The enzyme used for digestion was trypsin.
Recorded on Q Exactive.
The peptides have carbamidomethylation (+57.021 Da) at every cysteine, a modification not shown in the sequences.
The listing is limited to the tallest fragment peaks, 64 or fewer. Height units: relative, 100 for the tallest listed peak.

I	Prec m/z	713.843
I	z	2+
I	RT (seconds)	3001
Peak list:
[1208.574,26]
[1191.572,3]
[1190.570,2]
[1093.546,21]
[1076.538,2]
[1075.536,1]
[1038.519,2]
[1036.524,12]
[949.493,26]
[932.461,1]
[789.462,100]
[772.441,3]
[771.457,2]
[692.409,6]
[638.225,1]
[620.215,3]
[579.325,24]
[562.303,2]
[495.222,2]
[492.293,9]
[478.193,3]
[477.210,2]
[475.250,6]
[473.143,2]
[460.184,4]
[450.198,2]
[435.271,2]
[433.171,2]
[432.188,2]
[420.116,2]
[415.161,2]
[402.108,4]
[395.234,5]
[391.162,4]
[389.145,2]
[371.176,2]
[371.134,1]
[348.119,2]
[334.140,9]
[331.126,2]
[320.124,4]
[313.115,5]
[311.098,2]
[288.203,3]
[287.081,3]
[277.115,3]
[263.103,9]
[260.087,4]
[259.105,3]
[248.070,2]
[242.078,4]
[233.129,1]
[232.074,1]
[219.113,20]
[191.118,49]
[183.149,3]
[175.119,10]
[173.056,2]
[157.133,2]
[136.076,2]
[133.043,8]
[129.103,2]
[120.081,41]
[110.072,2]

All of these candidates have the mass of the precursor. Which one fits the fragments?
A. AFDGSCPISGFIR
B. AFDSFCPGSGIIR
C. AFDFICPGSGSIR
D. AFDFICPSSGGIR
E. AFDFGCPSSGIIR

Answer: A
The matched b and y ions number 18 for A, 6 for B, 6 for C, 6 for D and 6 for E.

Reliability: near certain, 99%
What each peak is:
| m/z | ion |
|---|---|
| 789.462 | y7 |
| 191.118 | a2 |
| 120.081 | imm F |
| 949.493 | y8 |
| 1208.574 | y11 |
| 579.325 | y5 |
| 1093.546 | y10 |
| 219.113 | b2 |
| 1036.524 | y9 |
| 175.119 | y1 |
| 492.293 | y4 |
| 263.103 | int. FD |
| 334.140 | b3 |
| 133.043 | imm C(cam) |
| 692.409 | y6 |
| 475.250 | y8^2+ |
| 395.234 | y7^2+ |
| 260.087 | int. DGS |
| 320.124 | int. FDG |
| 391.162 | b4 |
| 242.078 | int. DGS-H2O |
| 460.184 | b5-H2O |
| 772.441 | y7-NH3 |
| 478.193 | b5 |
| 288.203 | y2 |
| 620.215 | b6-H2O |
| 1191.572 | y11-H2O iso1 |
| 1190.570 | y11-H2O |
| 173.056 | int. DG |
| 371.176 | int. CPI |
| 248.070 | int. SC |
| 450.198 | a5 |
| 420.116 | int. DGSC |
| 1076.538 | y10-H2O iso1 |
| 435.271 | y3 |
| 562.303 | y5-NH3 |
| 771.457 | y7-H2O |
| 1075.536 | y10-H2O |
| 932.461 | y8-NH3 |
| 638.225 | b6 |